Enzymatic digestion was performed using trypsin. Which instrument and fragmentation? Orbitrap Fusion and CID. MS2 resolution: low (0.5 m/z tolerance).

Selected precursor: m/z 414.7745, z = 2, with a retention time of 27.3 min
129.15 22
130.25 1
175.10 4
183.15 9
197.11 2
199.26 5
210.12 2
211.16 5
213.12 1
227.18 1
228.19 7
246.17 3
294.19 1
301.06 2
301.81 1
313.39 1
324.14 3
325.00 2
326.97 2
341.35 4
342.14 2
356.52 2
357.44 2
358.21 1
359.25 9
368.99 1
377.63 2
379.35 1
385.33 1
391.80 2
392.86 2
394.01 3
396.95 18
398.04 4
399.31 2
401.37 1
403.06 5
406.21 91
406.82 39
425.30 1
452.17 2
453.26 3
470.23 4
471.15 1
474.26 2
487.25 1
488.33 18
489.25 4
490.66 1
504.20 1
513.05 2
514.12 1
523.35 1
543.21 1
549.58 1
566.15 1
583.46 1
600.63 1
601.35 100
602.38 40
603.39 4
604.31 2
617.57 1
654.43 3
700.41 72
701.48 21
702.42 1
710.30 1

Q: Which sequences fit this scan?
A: KVLELAR
Posterior probability: 99%

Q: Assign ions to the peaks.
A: 175.10 y1 | 211.16 b2-NH3 | 246.17 y2 | 324.14 b3-NH3 | 341.35 b3 | 359.25 y3 | 406.21 precursor-H2O^2 | 453.26 b4-NH3 | 488.33 y4 | 489.25 y4 iso1 | 601.35 y5 | 602.38 y5 iso1 | 654.43 b6 | 700.41 y6 | 701.48 y6 iso1

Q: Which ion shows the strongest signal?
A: It is y5 at m/z 601.35: the last 5 residues (LELAR), charge 1+.

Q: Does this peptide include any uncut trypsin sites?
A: 1, located after K1.

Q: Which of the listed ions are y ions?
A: y1, y2, y3, y4, y5 and y6.